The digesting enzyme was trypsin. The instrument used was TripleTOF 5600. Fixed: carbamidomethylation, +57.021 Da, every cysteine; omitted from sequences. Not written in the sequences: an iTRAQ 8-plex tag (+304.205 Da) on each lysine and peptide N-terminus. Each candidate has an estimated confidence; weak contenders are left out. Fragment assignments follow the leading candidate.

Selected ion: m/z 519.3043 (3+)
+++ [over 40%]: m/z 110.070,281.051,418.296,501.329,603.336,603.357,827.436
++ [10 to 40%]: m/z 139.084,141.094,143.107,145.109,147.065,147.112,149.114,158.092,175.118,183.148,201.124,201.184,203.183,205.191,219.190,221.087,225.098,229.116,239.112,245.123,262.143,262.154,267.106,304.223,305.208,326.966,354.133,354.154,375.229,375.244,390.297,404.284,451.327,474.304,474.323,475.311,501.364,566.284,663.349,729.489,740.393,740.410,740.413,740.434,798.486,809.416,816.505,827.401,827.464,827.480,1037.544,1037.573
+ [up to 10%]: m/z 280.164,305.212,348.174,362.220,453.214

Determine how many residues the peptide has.
Its length is 11 residues.

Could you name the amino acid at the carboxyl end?
R = arginine.

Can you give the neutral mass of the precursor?
By the relation M = (m/z − 1.00728) × 3, M is 1554.891 Da.

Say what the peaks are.
418.296 [b1] | 501.329 [b2-H2O] | 110.070 [Imm-H] | 603.336 [y5] | 827.436 [y7] | 225.098 [int SH] | 474.304 [y4] | 175.118 [y1] | 390.297 [a1] | 816.505 [b5] | 245.123 [y2-NH3] | 809.416 [y7-H2O] | 262.154 [y2] | 663.349 [int PLSHEV] | 158.092 [y1-NH3] | 267.106 [int HE] | 375.229 [y3] | 201.124 [int LS] | 239.112 [int HE-CO] | 729.489 [b4] | 229.116 [int EV] | 1037.573 [y9] | 740.410 [y6] | 305.212 [cleaved tag]

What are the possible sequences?
LTPLSHEVISR
How sure: confident

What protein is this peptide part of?
protein-synthesizing GTPase (EIF2S3, A0ABI7Y8D6), residues 28 to 38.

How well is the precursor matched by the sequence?
Calculation gives m/z 519.3085, hence an error of -8.1 ppm.

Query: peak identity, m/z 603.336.
The ion y5 accounts for m/z 603.336: the last 5 residues (EVISR), charge 1+.